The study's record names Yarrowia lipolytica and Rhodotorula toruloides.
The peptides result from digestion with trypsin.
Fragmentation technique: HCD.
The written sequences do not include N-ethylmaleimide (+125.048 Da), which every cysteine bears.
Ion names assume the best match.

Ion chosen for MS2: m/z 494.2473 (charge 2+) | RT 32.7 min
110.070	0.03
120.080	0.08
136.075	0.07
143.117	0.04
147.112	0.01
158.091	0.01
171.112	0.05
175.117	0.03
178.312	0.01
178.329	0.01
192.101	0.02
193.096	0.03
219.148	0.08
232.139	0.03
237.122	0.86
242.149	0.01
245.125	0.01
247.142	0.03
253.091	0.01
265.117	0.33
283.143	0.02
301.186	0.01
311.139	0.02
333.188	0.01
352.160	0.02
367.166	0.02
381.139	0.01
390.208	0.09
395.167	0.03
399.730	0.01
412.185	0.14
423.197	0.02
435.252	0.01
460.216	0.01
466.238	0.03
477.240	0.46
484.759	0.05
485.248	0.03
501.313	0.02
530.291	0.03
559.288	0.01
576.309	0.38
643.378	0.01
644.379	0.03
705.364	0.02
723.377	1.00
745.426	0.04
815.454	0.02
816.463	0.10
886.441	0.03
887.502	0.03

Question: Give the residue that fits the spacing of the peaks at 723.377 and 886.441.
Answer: The spacing comes out at 163.064. That corresponds to tyrosine (Y), residue mass 163.063.

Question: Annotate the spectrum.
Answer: 175.12: y1, 333.19: y3, 390.21: y4, 477.24: y5, 576.31: y6, 723.38: y7, 886.44: y8, 265.12: b2, 412.19: b3, 158.09: y1-NH3, 245.13: y2-NH3, 460.22: y5-NH3, 705.36: y7-H2O, 237.12: a2, 219.15: FV-CO internal, 247.14: FV internal, 283.14: YF-CO internal, 311.14: YF internal, 120.08: Imm-F, 136.08: Imm-Y

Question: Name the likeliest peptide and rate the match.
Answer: TYFVSGASR - high, 99%